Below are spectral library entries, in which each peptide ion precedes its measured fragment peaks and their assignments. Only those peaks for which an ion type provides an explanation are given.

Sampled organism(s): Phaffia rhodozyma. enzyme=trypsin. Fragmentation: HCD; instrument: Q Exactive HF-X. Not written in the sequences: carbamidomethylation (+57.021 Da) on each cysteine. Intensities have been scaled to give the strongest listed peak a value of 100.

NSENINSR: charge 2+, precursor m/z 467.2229
174.087 37 a2
175.119 18 y1
184.072 8 b2-18
185.056 11 b2-17
189.087 12 internal-SE-28
199.071 5 internal-SE-18
202.082 36 b2
217.082 11 internal-SE
228.134 5 internal-NI
244.093 4 internal-EN
262.151 19 y2
313.114 10 b3-18
314.098 9 b3-17
331.125 12 b3
359.167 13 y3-17
376.194 55 y3
489.278 36 y4
586.294 13 y5-17
603.320 100 y5
714.352 14 y6-18
715.340 8 y6-17
732.363 71 y6
801.383 6 y7-18
819.395 23 y7
Confidence: confident

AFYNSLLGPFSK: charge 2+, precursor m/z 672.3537
120.081 71 imm F
129.102 7 y1-18
130.087 3 y1-17
136.076 82 imm Y
147.113 8 y1
155.081 5 internal-GP
184.073 10 internal-NS-18
191.118 100 a2
202.082 5 internal-NS
216.134 4 y2-18
217.133 5 internal-PF-28
219.113 50 b2
234.145 21 y2
245.129 4 internal-PF
250.118 5 internal-YN-28
278.113 21 internal-YN
283.144 11 internal-FY-28
302.150 4 internal-GPF
311.139 5 internal-FY
315.166 6 internal-NSL
332.160 4 internal-PFS
347.135 7 internal-YNS-18
365.145 9 internal-YNS
381.213 5 y3
382.176 7 b3
389.182 5 internal-GPFS
425.182 4 internal-FYN
460.256 3 y4-18
478.266 37 y4
517.277 7 y5-18
535.287 95 y5
583.251 3 b5
630.359 3 y6-18
648.371 62 y6
761.455 22 y7
830.476 3 y8-18
848.487 43 y8
944.519 4 y9-18
945.507 11 y9-17
962.531 44 y9
1107.581 3 y10-18
1108.569 10 y10-17
1125.593 39 y10
Confidence: confident

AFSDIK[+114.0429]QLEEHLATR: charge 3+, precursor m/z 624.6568
110.072 15 imm H
120.081 72 imm F
175.119 13 y1
191.118 100 a2
203.066 6 internal-SD
219.113 36 b2
276.166 9 y2
299.177 9 y5^2+
306.144 5 b3
316.150 5 internal-SDI
347.203 24 y3
371.203 6 internal-K[+114.0429]Q
421.170 6 b4
460.287 22 y4
484.287 6 internal-IK[+114.0429]Q
484.761 7 y8^2+
539.785 6 y9-18^2+
540.279 14 y9-17^2+
548.790 5 y9^2+
551.956 5 y13^3+
558.288 5 internal-SDIK[+114.0429]
597.346 20 y5
669.859 36 y10^2+
726.395 31 y6
783.915 11 y12^2+
827.431 31 y13^2+
855.432 21 y7
968.515 23 y8
1079.552 7 y9-17
1096.575 22 y9
Confidence: confident

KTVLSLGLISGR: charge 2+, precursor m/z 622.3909
158.092 15 y1-17
175.119 100 y1
602.362 48 y6
715.447 19 y7
802.478 58 y8
915.561 57 y9
1014.629 47 y10
1115.678 48 y11
Confidence: confident

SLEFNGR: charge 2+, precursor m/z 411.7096
112.087 2 imm R-17
120.081 8 imm F
158.092 2 y1-17
173.128 100 a2
175.119 11 y1
201.123 17 b2
232.140 3 y2
329.156 5 y3-17
346.183 5 y3
493.252 22 y4
604.283 8 y5-18
622.294 55 y5
Confidence: confident